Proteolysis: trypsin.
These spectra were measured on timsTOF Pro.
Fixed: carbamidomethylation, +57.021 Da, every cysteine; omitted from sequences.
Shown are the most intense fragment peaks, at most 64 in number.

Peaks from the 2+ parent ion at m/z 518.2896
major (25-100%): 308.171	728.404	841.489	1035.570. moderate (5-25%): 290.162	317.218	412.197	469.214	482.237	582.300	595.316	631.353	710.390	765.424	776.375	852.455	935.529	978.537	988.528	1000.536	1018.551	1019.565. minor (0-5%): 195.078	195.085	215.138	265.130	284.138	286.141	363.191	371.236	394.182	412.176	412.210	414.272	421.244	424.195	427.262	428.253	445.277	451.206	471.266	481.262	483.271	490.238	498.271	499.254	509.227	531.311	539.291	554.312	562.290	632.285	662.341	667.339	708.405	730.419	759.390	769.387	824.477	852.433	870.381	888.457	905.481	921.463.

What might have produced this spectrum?
#1 GHLPWQGLK, confident, 99%

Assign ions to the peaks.
317.218 y3, 445.277 y4, 631.353 y5, 728.404 y6, 841.489 y7, 421.244 y7(2+), 978.537 y8, 195.085 b2, 308.171 b3, 776.375 b7, 427.262 y4-18, 428.253 y4-17, 824.477 y7-17, 481.262 y8-17(2+), 290.162 b3-18, 1035.570 precursor, 284.138 int. PW, 412.197 int. PWQ, 469.214 int. PWQG, 582.300 int. PWQGL
Apparently also in the isolation window: LASGLLYSGR (2+, m/z 518.79): 595.316 y5, 708.405 y6, 765.424 y7, 852.455 y8